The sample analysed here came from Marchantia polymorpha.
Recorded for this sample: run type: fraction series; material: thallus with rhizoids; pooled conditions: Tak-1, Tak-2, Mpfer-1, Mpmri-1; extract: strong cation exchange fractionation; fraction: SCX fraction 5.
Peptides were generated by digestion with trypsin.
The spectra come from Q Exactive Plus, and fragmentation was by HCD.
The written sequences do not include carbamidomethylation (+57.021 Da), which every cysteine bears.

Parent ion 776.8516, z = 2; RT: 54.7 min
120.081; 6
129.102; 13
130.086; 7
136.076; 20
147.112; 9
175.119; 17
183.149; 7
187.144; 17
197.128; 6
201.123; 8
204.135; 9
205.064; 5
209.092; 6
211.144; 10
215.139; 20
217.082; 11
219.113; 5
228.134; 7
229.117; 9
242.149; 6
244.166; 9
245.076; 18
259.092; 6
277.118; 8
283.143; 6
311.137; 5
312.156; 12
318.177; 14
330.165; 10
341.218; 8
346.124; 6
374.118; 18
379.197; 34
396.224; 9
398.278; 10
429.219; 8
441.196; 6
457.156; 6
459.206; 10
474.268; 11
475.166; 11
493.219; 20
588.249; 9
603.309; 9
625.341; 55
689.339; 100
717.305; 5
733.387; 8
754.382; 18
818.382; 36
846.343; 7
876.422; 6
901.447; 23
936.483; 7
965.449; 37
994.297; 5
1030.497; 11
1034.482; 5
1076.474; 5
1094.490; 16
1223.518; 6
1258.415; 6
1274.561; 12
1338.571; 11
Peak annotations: {"Imm-F": 120.08, "y1": 175.12, "a2": 187.14, "b2-H2O": 197.13, "b2": 215.14, "int. TD": 217.08, "int. DE": 245.08, "int. EE": 259.09, "int. EF": 277.12, "b3-H2O": 312.16, "b3": 330.17, "int. TDE": 346.12, "int. DEE": 374.12, "y4-CH4SO": 429.22, "b4-H2O": 441.20, "b4": 459.21, "int. TDEE": 475.17, "y4": 493.22, "b5": 588.25, "y6-CH4SO": 625.34, "y6": 689.34, "b6-H2O": 717.31, "y7-CH4SO": 754.38, "y7": 818.38, "b7-H2O": 846.34, "y8-CH4SO": 901.45, "y8": 965.45, "y9-CH4SO": 1030.50, "y9-H2O": 1076.47, "y9": 1094.49, "y11-CH4SO": 1274.56, "y11": 1338.57}
Sequence: LTDEEFEPVGNM(ox)R [almost certain, 99%]
Mods: oxidation on M12; Molecular formula: C65H101N17O25S; Precursor error: +0.7 ppm; Explained intensity: 66%; Backbone bonds with an ion: 8 of 12; Precursor neutral mass: 1551.689 Da; Order not fixed by the main ion series: L1-T2, P8-V9, G10-M12